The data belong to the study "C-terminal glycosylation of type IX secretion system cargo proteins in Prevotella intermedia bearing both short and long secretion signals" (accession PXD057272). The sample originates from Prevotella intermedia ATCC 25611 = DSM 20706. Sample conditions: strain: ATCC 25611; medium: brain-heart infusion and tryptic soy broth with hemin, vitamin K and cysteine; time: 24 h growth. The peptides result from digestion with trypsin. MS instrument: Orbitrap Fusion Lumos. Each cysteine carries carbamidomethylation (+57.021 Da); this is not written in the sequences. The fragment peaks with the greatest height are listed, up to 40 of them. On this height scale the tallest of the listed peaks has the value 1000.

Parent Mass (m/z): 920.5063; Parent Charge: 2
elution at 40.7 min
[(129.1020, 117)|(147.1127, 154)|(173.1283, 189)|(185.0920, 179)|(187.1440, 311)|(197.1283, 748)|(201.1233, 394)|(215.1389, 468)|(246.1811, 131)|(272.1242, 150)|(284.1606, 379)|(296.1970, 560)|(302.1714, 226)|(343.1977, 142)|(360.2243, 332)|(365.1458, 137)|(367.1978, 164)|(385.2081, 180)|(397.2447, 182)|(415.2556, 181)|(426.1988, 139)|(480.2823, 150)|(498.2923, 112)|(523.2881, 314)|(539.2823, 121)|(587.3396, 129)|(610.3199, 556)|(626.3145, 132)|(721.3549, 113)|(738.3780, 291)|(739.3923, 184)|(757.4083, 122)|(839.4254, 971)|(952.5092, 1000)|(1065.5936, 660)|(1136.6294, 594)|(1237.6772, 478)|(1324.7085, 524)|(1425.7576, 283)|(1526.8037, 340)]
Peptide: ITVTTSTAIITQSYNVK, very high, 99%
Mods: none | Elemental formula: C81H138N20O28 | Theoretical neutral mass: 1838.9989 Da | Precursor error: -0.5 ppm | Bonds covered: 15 of 16 | Observed mass: 1838.998 Da | Termini: one end was not made by the enzyme | Residues whose order the peaks leave open: I1-T2
Matched peaks:
[(129.1020, 117) = y_1-H2O|(147.1127, 154) = y_1|(173.1283, 189) = internal TV-CO|(185.0920, 179) = n/a|(187.1440, 311) = a_2|(197.1283, 748) = b_2-H2O|(201.1233, 394) = internal TV|(215.1389, 468) = b_2|(246.1811, 131) = y_2|(272.1242, 150) = n/a|(284.1606, 379) = internal TVT-H2O|(296.1970, 560) = b_3-H2O|(302.1714, 226) = internal TVT|(343.1977, 142) = y_3-NH3|(360.2243, 332) = y_3|(365.1458, 137) = internal SYN|(367.1978, 164) = n/a|(385.2081, 180) = n/a|(397.2447, 182) = b_4-H2O|(415.2556, 181) = b_4|(426.1988, 139) = n/a|(480.2823, 150) = n/a|(498.2923, 112) = b_5-H2O|(523.2881, 314) = y_4|(539.2823, 121) = n/a|(587.3396, 129) = n/a|(610.3199, 556) = y_5|(626.3145, 132) = n/a|(721.3549, 113) = y_6-NH3|(738.3780, 291) = y_6|(739.3923, 184) = n/a|(757.4083, 122) = b_8-H2O|(839.4254, 971) = y_7|(952.5092, 1000) = y_8|(1065.5936, 660) = y_9|(1136.6294, 594) = y_10|(1237.6772, 478) = y_11|(1324.7085, 524) = y_12|(1425.7576, 283) = y_13|(1526.8037, 340) = y_14]